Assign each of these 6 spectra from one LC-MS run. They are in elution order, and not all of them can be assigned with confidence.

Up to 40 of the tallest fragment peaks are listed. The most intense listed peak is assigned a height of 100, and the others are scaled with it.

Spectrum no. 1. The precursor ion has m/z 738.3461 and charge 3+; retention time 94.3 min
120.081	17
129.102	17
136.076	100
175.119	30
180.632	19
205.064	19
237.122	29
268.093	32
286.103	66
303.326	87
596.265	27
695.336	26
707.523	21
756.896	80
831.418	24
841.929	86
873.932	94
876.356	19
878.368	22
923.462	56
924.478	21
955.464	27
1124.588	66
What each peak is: 175.119: y1+ | 596.265: y4+ | 695.336: y5+ | 924.478: y7+ | 1124.588: y9+ | 756.896: y13++ | 873.932: y15++ | 955.464: y16++ | 841.929: y15-CH4SO++ | 923.462: y16-CH4SO++ | 286.103: b3-H2O+ | 136.076: immonium Y
Leading candidate: DSTYSM(+15.99)SSTLSLTKVEYER, 90%
Molecular formula: C93H149N23O37S; Mass error: -1.8 ppm; Precursor neutral mass: 2212.016 Da; Residues the ladder does not order: D1-T3, S5-M6, S7-L10, S11-L12, T13-K14, E16-E18

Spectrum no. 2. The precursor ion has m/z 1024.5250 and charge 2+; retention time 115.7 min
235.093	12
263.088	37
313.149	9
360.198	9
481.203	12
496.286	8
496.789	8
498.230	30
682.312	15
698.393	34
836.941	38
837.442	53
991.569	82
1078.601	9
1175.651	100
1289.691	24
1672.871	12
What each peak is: 360.198: y3+ | 698.393: y7+ | 991.569: y10+ | 496.286: y10++ | 1078.601: y11+ | 1175.651: y12+ | 1289.691: y13+ | 1672.871: y18+ | 836.941: y18++ | 263.088: b2+ | 235.093: a2+ | 313.149: int PAGS | 498.230: int PAGSAN | 496.789: y10++ isotope | 837.442: y18++ isotope
Leading candidate: MMIPAGSANPSPPVGPALGQR, 90%
Molecular formula: C88H146N26O26S2; Mass error: +0.6 ppm; Precursor neutral mass: 2047.035 Da; Residues the ladder does not order: P4-A8, P12-V14, G15-L18, G19-R21

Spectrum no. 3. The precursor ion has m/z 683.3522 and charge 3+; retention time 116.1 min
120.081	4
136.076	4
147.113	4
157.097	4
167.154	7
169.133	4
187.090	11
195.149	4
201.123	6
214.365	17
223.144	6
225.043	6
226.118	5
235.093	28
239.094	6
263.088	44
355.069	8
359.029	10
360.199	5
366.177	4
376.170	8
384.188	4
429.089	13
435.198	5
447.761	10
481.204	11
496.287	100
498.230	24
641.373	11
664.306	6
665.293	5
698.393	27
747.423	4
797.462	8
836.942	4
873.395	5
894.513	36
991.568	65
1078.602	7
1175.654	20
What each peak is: 360.199: y3+ | 641.373: y6+ | 698.393: y7+ | 797.462: y8+ | 894.513: y9+ | 447.761: y9++ | 991.568: y10+ | 496.287: y10++ | 1078.602: y11+ | 1175.654: y12+ | 836.942: y18++ | 263.088: b2+ | 376.170: b3+ | 873.395: b9+ | 235.093: a2+ | 157.097: int VG | 226.118: int PAG | 384.188: int PAGSA | 498.230: int PAGSAN
Leading candidate: MMIPAGSANPSPPVGPALGQR, 99%
Molecular formula: C88H146N26O26S2; Mass error: +0.2 ppm; Precursor neutral mass: 2047.035 Da; Residues the ladder does not order: P4-N9, P16-L18, G19-R21

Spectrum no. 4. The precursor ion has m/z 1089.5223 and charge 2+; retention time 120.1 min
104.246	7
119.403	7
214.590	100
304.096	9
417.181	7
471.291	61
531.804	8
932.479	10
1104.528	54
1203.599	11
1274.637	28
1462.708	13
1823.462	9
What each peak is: 471.291: y4+ | 932.479: y9+ | 1104.528: y11+ | 1203.599: y12+ | 1274.637: y13+ | 1462.708: y15+ | 304.096: int DGM | 417.181: int IDGM
Leading candidate: IIDGMGESTAVGDEGGFAPNLK, 90%
Molecular formula: C93H148N24O34S; Mass error: -0.5 ppm; Precursor neutral mass: 2177.030 Da; Residues the ladder does not order: I1-E7, S8-T9, G12-D13, E14-A18, P19-K22

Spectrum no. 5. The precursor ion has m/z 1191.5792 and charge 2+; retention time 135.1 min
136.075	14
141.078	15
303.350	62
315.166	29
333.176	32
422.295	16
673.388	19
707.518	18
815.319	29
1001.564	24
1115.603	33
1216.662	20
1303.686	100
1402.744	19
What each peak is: 333.176: y3+ | 673.388: y6+ | 1001.564: y10+ | 1115.603: y12+ | 1216.662: y13+ | 1303.686: y14+ | 1402.744: y15+ | 315.166: y3-H2O+ | 815.319: b8-H2O+
Leading candidate: AGDVEEMTFVSTGGGASLNLIEGK, 50%; AGDVEEMTFVSTGGGASLNLLEGK, 40%
Mass alone cannot separate the I and L versions.
Precursor neutral mass: 2381.144 Da

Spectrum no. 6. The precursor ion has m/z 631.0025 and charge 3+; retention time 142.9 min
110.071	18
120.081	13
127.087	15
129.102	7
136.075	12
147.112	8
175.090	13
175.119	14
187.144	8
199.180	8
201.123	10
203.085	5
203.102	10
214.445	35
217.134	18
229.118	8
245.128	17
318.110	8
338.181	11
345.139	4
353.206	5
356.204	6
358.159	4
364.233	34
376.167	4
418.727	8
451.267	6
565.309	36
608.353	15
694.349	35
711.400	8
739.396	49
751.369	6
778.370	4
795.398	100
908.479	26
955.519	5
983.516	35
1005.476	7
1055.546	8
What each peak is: 175.119: y1+ | 338.181: y2+ | 451.267: y3+ | 565.309: y4+ | 694.349: y5+ | 795.398: y6+ | 908.479: y7+ | 1055.546: y8+ | 364.233: b3+ | 608.353: b5+ | 739.396: b6+ | 418.727: b7++ | 983.516: b8+ | 778.370: y6-NH3+ | 199.180: a2+ | 711.400: a6+ | 955.519: a8+ | 217.134: int PF-CO | 245.128: int PF | 345.139: int TEN | 376.167: int PFM | 110.071: immonium H | 120.081: immonium F | 136.075: immonium Y
Leading candidate: LLHPFMPFITENLYR, 99%
Molecular formula: C91H135N21O21S; Mass error: -0.3 ppm; Precursor neutral mass: 1889.986 Da; Residues the ladder does not order: L1-H3, P4-F5

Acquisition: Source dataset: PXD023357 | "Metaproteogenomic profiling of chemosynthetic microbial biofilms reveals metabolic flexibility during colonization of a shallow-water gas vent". Recorded for this sample: organism: microbial mat metagenome (Epsilon- and Gammaproteobacteria); material: filamentous microbial biofilm; setting: shallow-water marine gas vent, about 3 m depth; extract: total protein, Laemmli buffer and urea, in-gel trypsin digest; method: label-free nanoLC-MS/MS, C18, Q Exactive HF, data-dependent acquisition. The digest was prepared with trypsin.